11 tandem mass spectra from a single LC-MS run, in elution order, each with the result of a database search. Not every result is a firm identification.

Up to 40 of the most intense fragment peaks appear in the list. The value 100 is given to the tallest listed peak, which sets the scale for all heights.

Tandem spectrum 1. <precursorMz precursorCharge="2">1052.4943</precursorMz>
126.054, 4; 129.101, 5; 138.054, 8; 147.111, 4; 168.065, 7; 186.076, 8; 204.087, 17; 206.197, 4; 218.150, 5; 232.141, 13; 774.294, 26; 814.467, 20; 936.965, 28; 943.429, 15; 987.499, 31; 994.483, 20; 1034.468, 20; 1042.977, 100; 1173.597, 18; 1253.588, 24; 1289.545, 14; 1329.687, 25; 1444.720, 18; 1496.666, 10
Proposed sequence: DDNEGKDGVEETPIKEEAK picked at isotope +1 (fairly high)
Share of listed intensity explained: 64% | Bond coverage: 8 of 18 | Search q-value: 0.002 | Protein's organism: Heligmosomoides polygyrus
Labelled peaks: 129.101 y1-H2O, 147.111 y1, 218.150 y2, 774.294 b7, 814.467 y7, 936.965 y17++, 943.429 b17++, 994.483 y18++, 1042.977 precursor-H2O++, 1173.597 y10, 1329.687 y12, 1444.720 y13

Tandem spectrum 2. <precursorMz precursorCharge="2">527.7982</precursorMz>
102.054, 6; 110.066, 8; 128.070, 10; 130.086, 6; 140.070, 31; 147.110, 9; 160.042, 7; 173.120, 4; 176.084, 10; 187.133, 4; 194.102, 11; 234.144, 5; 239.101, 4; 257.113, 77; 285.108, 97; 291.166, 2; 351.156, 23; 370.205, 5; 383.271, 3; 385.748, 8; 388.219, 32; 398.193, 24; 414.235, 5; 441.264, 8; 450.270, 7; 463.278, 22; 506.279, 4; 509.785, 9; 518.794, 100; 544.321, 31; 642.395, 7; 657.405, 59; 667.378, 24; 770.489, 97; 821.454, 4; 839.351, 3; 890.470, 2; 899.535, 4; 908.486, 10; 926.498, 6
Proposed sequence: [Delta:H(2)C(2)]-EELLRPGSK (fairly high)
Share of listed intensity explained: 80% | Bond coverage: 8 of 8 | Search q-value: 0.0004 | Protein's organism: Heligmosomoides polygyrus
Labelled peaks: 102.054 Imm-E, 128.070 a1, 130.086 y1-NH3, 147.110 y1, 234.144 y2, 257.113 a2, 285.108 b2, 291.166 y3, 370.205 y4-H2O, 385.748 y7++, 388.219 y4, 398.193 b3, 441.264 y8-H2O++, 450.270 y8++, 518.794 precursor-H2O++, 544.321 y5, 657.405 y6, 667.378 b5, 770.489 y7, 821.454 b7, 890.470 b8-H2O, 899.535 y8, 908.486 b8

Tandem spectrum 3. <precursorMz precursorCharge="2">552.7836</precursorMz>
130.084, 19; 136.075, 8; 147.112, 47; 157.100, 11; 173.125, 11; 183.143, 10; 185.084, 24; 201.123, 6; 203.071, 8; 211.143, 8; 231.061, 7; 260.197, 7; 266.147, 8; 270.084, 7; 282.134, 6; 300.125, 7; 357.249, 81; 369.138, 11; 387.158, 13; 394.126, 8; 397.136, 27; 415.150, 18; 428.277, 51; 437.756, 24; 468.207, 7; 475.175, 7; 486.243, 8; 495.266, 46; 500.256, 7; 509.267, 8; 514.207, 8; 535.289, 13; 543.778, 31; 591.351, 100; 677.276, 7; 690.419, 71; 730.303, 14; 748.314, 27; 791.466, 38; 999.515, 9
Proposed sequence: DDT[Dehydrated]TVYAPIK (fairly high)
Share of listed intensity explained: 71% | Bond coverage: 9 of 9 | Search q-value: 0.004 | Protein's organism: Heligmosomoides polygyrus
Labelled peaks: 130.084 y1-NH3, 136.075 Imm-Y, 147.112 y1, 201.123 internal TV, 211.143 internal PI, 231.061 b2, 260.197 y2, 357.249 y3, 397.136 b4-H2O, 415.150 b4, 437.756 y8++, 495.266 y9++, 543.778 precursor-H2O++, 591.351 y5, 677.276 b6, 690.419 y6, 730.303 b7-H2O, 748.314 b7, 791.466 y7

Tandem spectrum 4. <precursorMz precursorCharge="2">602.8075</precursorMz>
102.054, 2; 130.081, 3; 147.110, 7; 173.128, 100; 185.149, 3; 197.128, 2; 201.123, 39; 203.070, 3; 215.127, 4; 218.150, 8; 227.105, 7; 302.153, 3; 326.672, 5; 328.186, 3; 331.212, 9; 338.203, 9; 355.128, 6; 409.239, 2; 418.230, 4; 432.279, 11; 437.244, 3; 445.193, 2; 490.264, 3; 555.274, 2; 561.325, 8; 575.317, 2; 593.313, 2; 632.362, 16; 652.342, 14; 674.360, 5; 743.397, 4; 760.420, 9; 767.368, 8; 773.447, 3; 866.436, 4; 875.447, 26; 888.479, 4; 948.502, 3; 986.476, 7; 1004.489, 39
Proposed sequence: SLEDQAETLAK (high)
Share of listed intensity explained: 71% | Bond coverage: 8 of 10 | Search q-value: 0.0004 | Protein's organism: Heligmosomoides polygyrus
Labelled peaks: 102.054 Imm-E, 147.110 y1, 173.128 a2, 201.123 b2, 218.150 y2, 432.279 y4, 445.193 b4, 561.325 y5, 632.362 y6, 743.397 y7-NH3, 760.420 y7, 875.447 y8, 986.476 y9-H2O, 1004.489 y9

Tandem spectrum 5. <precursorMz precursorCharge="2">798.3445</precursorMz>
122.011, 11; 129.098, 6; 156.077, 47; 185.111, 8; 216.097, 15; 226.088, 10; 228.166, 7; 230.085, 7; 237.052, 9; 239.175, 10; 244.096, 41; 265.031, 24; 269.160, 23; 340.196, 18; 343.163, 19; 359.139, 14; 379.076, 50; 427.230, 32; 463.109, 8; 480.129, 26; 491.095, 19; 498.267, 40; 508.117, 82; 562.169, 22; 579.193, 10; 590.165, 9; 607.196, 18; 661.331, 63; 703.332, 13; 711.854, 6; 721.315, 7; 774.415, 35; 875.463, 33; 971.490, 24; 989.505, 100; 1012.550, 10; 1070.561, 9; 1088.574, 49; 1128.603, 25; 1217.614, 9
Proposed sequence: C[Methylthio]DNEVNTLYASALH (high)
Share of listed intensity explained: 73% | Bond coverage: 12 of 13 | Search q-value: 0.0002 | Protein's organism: Heligmosomoides polygyrus
Labelled peaks: 122.011 a1, 156.077 y1, 216.097 internal NT, 265.031 b2, 269.160 y2, 340.196 y3, 343.163 internal NEV, 379.076 b3, 427.230 y4, 491.095 b4-NH3, 498.267 y5, 508.117 b4, 661.331 y6, 774.415 y7, 875.463 y8, 971.490 y9-H2O, 989.505 y9, 1070.561 y10-H2O, 1088.574 y10, 1217.614 y11

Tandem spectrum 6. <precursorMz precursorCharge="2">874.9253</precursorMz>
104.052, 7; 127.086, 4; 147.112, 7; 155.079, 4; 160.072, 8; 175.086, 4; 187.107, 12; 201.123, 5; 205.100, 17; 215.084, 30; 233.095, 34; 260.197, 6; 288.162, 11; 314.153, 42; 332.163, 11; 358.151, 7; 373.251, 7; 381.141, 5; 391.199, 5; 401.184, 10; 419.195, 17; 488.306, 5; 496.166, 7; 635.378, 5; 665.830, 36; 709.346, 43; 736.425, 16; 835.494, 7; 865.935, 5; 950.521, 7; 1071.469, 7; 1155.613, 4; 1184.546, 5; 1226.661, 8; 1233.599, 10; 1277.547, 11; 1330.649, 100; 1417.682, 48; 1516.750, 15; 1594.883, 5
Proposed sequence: MTVSPD[Dehydrated]GEDVTFDLLK (low) or MTVSPDGE[Dehydrated]DVTFDLLK (very low)
Protein's organism: Heligmosomoides polygyrus
Labelled peaks for the first candidate: 104.052 Imm-M, 147.112 y1, 187.107 internal VS, 201.123 internal TV, 205.100 a2, 215.084 b2-H2O, 233.095 b2, 260.197 y2, 314.153 b3-H2O, 332.163 b3, 381.141 internal PD[Dehydrated]GE, 391.199 a4, 401.184 b4-H2O, 419.195 b4, 488.306 y4, 496.166 internal PD[Dehydrated]GED, 635.378 y5, 665.830 y12++, 709.346 y13++, 736.425 y6, 835.494 y7, 950.521 y8, 1233.599 y11, 1330.649 y12, 1417.682 y13, 1516.750 y14

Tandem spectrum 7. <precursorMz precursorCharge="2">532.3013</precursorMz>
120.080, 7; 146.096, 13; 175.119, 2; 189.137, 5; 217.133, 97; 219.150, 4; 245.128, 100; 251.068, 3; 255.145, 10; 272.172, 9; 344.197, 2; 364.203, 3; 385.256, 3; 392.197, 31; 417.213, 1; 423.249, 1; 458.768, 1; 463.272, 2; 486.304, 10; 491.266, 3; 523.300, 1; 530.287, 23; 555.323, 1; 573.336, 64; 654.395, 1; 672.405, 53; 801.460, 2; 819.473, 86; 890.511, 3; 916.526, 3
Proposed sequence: FPVFVIARD (fairly high)
Share of listed intensity explained: 67% | Bond coverage: 4 of 8 | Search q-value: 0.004 | Protein's organism: Heligmosomoides polygyrus
Labelled peaks: 120.080 Imm-F, 217.133 a2, 245.128 b2, 344.197 b3, 458.768 y8++, 463.272 a4, 491.266 b4, 523.300 precursor-H2O++, 555.323 y5-H2O, 573.336 y5, 801.460 y7-H2O, 819.473 y7, 916.526 y8

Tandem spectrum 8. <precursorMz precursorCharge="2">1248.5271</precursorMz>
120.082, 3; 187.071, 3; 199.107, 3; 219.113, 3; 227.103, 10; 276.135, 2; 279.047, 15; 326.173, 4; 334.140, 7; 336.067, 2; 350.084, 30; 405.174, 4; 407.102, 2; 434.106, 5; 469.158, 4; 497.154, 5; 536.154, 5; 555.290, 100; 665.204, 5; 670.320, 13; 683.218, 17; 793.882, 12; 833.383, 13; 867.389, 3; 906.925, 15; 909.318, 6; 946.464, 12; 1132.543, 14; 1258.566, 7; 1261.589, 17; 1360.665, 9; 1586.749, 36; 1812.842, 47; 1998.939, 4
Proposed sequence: C[Methylthio]EAFGEPEPEVEWLYDPGPER picked at isotope +1 (high)
Share of listed intensity explained: 93% | Bond coverage: 12 of 20 | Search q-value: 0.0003 | Protein's organism: Heligmosomoides polygyrus
Labelled peaks: 120.082 Imm-F, 187.071 internal GE, 199.107 internal EP-CO, 219.113 internal AF, 227.103 internal EP, 276.135 internal AFG, 279.047 b2, 326.173 internal PEV, 334.140 internal FGE, 350.084 b3, 405.174 internal EAFG, 469.158 a4, 497.154 b4, 555.290 y5, 665.204 b6-H2O, 670.320 y6, 683.218 b6, 793.882 y13++, 833.383 y7, 906.925 y15++, 909.318 b8, 946.464 y8, 1132.543 y9, 1261.589 y10, 1360.665 y11, 1586.749 y13, 1812.842 y15

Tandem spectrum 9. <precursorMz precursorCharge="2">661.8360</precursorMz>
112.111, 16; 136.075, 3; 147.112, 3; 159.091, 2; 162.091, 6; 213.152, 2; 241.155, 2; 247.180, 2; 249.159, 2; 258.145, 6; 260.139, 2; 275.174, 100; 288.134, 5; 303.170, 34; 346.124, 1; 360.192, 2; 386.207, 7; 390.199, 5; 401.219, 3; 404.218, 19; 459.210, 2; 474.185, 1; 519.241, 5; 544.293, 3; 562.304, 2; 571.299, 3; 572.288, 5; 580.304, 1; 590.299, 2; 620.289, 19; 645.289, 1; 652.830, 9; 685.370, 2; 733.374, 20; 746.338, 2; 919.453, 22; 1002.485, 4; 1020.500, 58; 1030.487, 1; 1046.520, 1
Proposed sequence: [Delta:H(2)C(2)]-YLTWLTDEQK (low)
Labelled peaks: 136.075 Imm-Y, 147.112 y1, 159.091 Imm-W, 162.091 a1, 258.145 y2-NH3, 260.139 internal TW-CO, 275.174 y2, 288.134 internal TW, 303.170 b2, 346.124 internal TDE, 386.207 b3-H2O, 401.219 internal LTW, 404.218 b3, 459.210 internal LTDE, 474.185 internal TDEQ, 519.241 y4, 562.304 a4, 572.288 b4-H2O, 590.299 b4, 620.289 y5, 652.830 precursor-H2O++, 685.370 b5-H2O, 733.374 y6, 919.453 b7, 1002.485 y8-H2O, 1020.500 y8, 1030.487 b8-H2O

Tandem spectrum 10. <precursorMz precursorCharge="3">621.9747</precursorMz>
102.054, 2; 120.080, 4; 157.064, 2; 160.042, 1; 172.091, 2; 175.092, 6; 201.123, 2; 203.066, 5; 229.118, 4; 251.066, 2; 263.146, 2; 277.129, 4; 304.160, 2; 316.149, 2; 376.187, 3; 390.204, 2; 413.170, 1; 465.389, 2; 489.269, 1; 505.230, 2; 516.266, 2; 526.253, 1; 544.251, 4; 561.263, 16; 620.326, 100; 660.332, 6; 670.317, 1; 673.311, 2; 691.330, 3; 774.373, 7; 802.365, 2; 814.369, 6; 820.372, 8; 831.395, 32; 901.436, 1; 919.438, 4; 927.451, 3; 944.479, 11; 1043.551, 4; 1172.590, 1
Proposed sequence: SDLDLFEVLGNVEQER picked at isotope +1 (high)
Share of listed intensity explained: 51% | Bond coverage: 10 of 15 | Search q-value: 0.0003 | Protein's organism: Heligmosomoides polygyrus
Labelled peaks: 102.054 Imm-E, 120.080 Imm-F, 201.123 internal DL-CO, 203.066 b2, 229.118 internal DL, 304.160 y2, 316.149 b3, 376.187 internal DLF, 390.204 internal LFE, 413.170 b4-H2O, 489.269 internal LDLF, 505.230 internal DLFE, 526.253 b5-H2O, 561.263 y4, 660.332 y5, 691.330 b6, 774.373 y6, 802.365 b7-H2O, 814.369 y7-NH3, 820.372 b7, 831.395 y7, 901.436 b8-H2O, 919.438 b8, 927.451 y8-NH3, 944.479 y8, 1043.551 y9, 1172.590 y10

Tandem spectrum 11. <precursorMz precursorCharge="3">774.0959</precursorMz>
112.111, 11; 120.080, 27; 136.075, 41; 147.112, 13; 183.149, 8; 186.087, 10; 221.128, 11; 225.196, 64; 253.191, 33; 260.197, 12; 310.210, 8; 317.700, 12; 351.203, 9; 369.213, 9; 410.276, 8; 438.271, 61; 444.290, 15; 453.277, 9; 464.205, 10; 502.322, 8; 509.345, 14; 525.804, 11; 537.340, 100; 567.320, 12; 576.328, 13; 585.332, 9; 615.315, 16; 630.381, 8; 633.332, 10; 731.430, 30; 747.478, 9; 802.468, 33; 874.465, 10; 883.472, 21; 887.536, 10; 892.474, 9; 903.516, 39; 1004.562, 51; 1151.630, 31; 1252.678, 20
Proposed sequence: [Delta:H(2)C(2)]-LIGQVPIGTYTFTTATQEIIK (fairly high)
Share of listed intensity explained: 81% | Bond coverage: 15 of 20 | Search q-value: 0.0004 | Protein's organism: Heligmosomoides polygyrus
Labelled peaks: 112.111 a1, 120.080 Imm-F, 136.075 Imm-Y, 147.112 y1, 186.087 internal GQ, 225.196 a2, 253.191 b2, 260.197 y2, 310.210 b3, 369.213 internal PIGT, 410.276 a4, 438.271 b4, 502.322 y4, 509.345 a5, 537.340 b5, 630.381 y5, 731.430 y6, 747.478 b7, 802.468 y7, 883.472 y16-H2O++, 887.536 b9-H2O, 892.474 y16++, 903.516 y8, 1004.562 y9, 1151.630 y10, 1252.678 y11

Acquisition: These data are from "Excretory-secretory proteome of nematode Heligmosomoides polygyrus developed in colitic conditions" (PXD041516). The biological source of the sample is Heligmosomoides polygyrus bakeri. The study compares the excretory-secretory proteins of Heligmosomoides polygyrus bakeri fourth-stage larvae, males and females, that developed in mice with dextran sulphate sodium-induced colitis or in untreated control mice. Larvae were collected six days after infection, cultured by sex, and their secreted proteins identified by LC-MS/MS. Sample details: material: excretory-secretory products; time: L4 stage (6 days post infection). Enzyme used for proteolysis: trypsin. MS/MS acquired on LTQ Orbitrap Elite.